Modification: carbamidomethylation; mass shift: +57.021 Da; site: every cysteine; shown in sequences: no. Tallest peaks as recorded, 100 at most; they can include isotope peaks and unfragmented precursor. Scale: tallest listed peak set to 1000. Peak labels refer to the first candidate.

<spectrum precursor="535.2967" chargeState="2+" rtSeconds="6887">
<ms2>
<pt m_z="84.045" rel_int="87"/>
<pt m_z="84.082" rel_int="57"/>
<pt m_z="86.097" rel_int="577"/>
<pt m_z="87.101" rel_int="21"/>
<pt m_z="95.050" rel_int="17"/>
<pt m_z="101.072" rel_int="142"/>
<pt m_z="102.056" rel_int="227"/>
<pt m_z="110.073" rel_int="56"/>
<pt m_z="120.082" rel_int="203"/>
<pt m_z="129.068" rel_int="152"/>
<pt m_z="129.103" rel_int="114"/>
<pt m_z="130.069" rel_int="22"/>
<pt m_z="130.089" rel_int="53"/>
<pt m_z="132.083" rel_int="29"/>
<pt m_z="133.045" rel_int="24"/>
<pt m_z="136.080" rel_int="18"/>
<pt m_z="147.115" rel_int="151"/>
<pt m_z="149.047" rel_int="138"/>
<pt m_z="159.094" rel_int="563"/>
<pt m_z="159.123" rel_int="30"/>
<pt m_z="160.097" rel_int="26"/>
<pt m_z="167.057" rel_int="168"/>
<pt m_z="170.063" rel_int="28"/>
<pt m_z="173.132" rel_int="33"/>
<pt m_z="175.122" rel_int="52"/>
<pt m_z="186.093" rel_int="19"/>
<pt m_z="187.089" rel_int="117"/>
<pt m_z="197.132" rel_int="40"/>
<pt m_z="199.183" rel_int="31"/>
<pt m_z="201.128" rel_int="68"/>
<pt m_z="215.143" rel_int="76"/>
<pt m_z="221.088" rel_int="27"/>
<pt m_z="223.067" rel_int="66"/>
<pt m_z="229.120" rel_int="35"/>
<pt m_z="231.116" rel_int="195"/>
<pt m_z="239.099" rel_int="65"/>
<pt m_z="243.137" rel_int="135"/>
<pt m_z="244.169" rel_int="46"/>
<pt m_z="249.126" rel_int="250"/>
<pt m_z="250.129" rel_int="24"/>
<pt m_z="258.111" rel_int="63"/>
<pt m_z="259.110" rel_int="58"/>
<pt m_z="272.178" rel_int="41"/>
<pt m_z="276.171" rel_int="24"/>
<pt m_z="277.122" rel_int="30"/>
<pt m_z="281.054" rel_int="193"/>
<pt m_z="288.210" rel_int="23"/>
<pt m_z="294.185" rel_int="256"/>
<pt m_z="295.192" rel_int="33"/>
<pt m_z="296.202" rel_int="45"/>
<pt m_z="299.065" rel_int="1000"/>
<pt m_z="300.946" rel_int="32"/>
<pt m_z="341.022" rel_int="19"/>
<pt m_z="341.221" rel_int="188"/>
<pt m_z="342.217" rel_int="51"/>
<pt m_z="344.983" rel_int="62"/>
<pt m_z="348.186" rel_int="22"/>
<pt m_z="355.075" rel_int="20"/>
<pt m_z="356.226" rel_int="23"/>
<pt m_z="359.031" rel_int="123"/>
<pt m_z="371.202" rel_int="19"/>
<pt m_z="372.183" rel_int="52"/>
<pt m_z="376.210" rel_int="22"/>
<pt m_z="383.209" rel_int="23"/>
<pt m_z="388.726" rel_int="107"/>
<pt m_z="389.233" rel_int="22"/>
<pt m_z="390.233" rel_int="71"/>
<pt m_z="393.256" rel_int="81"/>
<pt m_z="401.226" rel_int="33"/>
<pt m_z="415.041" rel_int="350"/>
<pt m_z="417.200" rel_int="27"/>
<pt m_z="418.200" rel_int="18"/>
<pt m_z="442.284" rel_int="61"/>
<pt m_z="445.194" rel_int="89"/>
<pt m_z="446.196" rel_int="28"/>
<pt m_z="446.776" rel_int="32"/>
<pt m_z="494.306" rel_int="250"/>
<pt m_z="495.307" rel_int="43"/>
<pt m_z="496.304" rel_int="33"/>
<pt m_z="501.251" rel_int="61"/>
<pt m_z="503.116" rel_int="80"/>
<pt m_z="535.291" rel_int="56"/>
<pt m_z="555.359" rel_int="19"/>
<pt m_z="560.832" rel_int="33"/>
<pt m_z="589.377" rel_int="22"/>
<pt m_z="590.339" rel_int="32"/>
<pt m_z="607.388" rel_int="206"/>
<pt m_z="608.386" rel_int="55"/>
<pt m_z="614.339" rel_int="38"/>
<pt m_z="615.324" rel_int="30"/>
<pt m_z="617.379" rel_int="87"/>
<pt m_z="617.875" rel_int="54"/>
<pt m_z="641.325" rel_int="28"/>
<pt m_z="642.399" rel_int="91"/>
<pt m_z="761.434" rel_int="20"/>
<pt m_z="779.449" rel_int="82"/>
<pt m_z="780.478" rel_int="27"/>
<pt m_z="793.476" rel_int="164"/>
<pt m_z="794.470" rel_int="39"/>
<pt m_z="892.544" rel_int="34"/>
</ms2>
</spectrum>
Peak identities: 84.045 (imm. E-18), 84.082 (imm. K-17), 86.097 (imm. L/I), 87.101 (imm. L/I M+1), 102.056 (a1), 120.082 (imm. F), 129.103 (y1-18), 130.089 (y1-17), 147.115 (y1), 159.094 (imm. W), 160.097 (imm. W M+1), 249.126 (a2), 250.129 (a2 M+1), 259.110 (b2-18), 277.122 (b2), 294.185 (y2), 295.192 (y5-18^2), 388.726 (y6-17^2), 393.256 (y3), 401.226 (internal-WLT), 445.194 (b3-18), 446.196 (b3-18 M+1), 494.306 (y4), 495.307 (y4 M+1), 589.377 (y5-18), 607.388 (y5), 608.386 (y5 M+1), 793.476 (y6)
Top hit: EFWLTVFK
Assignment confidence: high
Modifications: none
Elemental formula: C55H76N10O12
Calculated mass: 1068.5644 Da
Precursor mass error: +13.5 ppm
Share of listed intensity explained: 42%
Cleavages seen: 6 of 7
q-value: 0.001
Protein match: Nucleosome assembly protein 1-like 1 (NAP1L1, P55209)
Position in protein: 169-176
Organism: Homo sapiens
Observed mass: 1068.579 Da

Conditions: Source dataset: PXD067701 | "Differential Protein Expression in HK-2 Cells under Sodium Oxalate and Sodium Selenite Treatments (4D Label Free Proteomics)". Sample origin: Homo sapiens. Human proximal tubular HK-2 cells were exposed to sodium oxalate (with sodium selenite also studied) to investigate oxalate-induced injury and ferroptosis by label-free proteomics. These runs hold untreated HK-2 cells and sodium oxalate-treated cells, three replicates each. Digest: trypsin. Note that the data were acquired on Q Exactive with HCD fragmentation.